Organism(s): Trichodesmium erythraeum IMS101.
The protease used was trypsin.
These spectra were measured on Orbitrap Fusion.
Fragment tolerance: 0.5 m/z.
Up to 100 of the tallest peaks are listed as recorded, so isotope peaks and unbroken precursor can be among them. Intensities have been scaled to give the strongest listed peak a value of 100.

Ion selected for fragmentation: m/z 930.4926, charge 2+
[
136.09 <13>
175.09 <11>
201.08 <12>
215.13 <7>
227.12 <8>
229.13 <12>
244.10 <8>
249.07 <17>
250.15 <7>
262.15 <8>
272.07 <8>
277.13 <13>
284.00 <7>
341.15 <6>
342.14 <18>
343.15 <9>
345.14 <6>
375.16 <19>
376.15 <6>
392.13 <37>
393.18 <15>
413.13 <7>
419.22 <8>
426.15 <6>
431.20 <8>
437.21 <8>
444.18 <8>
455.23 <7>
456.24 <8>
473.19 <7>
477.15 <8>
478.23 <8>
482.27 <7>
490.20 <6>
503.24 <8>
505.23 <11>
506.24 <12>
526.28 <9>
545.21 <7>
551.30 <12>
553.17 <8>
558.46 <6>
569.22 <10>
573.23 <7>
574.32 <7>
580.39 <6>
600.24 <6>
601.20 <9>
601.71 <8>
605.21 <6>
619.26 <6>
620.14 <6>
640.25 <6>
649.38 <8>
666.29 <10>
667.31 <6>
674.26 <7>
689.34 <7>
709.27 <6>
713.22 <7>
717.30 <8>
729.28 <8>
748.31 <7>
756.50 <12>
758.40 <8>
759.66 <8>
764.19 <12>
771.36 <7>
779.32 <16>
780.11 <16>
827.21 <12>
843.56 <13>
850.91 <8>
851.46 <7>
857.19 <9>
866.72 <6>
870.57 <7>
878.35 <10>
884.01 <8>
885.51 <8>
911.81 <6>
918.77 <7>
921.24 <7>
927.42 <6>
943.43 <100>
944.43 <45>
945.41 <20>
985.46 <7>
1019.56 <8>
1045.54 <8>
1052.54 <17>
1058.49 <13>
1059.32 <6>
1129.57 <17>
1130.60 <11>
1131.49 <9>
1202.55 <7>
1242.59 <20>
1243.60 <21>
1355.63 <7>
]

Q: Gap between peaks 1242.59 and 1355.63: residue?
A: A gap of 113.04 fits leucine or isoleucine (L/I), residue mass 113.08.

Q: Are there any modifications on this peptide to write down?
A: No modification to report.

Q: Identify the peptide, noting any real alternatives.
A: YIDILLADPENLDSLR
Match confidence: 0.99
Other possibilities: none

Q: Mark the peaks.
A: 175.09 is y1, 249.07 is a2, 277.13 is b2, 375.16 is y3, 376.15 is y3 iso1, 392.13 is b3, 473.19 is y4-NH3, 477.15 is a4, 490.20 is y4, 505.23 is b4, 600.24 is b5-H2O, 717.30 is y6, 943.43 is y8, 944.43 is y8 iso1, 1058.49 is y9, 1059.32 is y9 iso1, 1129.57 is y10, 1130.60 is y10 iso1, 1242.59 is y11, 1355.63 is y12

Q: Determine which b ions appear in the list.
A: b2, b3 and b4.

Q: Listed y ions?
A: y1, y3, y4, y6, y8, y9, y10, y11 and y12.

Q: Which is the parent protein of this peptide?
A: ORC1/DEAH AAA+ ATPase domain-containing protein (Tery_1783, Q114N2), residues 484 to 499.